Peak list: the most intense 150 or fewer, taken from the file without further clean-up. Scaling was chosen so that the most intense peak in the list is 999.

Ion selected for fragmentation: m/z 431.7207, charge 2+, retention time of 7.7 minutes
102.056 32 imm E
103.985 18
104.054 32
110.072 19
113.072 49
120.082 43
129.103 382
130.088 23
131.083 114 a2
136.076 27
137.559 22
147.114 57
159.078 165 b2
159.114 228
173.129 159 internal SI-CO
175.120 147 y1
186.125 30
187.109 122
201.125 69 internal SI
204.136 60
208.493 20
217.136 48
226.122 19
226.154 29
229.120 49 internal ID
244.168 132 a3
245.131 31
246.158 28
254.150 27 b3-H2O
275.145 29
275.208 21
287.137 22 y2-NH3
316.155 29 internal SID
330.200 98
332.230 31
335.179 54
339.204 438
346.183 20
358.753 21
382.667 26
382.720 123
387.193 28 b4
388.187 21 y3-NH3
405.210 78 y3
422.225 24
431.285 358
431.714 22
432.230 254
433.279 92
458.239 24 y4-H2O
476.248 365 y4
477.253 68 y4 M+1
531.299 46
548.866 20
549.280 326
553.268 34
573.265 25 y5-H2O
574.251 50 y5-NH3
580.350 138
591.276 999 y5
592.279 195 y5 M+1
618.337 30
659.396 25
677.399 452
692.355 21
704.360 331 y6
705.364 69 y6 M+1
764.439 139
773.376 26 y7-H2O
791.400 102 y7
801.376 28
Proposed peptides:
* ASIDATER - 99%
Elemental formula: C34H59N11O15
Precursor error: +8.8 ppm
Explained intensity: 44%
Observed mass: 861.427 Da
Order taken from the database: T6-E7

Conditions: Proteins were cut into peptides with trypsin. MS2 spectra: HCD, acquired on Orbitrap Exploris 480.